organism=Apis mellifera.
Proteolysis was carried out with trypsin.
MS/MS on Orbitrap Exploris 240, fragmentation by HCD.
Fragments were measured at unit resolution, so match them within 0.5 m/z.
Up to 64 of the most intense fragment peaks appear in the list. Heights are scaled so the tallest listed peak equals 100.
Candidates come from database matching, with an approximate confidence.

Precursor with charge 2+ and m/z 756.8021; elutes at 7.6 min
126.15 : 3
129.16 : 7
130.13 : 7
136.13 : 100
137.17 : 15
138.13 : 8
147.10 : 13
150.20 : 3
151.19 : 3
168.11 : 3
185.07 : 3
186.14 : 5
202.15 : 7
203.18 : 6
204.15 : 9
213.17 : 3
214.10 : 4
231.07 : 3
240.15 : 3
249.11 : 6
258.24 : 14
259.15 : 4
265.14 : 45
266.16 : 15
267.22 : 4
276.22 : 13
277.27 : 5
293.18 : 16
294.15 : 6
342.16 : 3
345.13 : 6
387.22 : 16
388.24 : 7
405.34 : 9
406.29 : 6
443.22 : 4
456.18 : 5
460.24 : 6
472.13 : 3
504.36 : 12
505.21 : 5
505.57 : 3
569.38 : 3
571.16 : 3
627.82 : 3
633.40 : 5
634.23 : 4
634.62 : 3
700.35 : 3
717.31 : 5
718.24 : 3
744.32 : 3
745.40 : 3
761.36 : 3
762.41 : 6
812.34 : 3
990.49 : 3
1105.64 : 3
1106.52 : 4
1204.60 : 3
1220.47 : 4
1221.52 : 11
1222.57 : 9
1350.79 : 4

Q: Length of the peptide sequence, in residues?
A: 12 amino acid residues.

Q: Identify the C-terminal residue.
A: Residue: lysine (K).

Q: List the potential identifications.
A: YEDDNDQEVEEK, probability 99%

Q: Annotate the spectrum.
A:
147.10: y1
276.22: y2
405.34: y3
504.36: y4
633.40: y5
761.36: y6
990.49: y8
1105.64: y9
293.18: b2
129.16: y1-H2O
258.24: y2-H2O
387.22: y3-H2O
744.32: y6-NH3
265.14: a2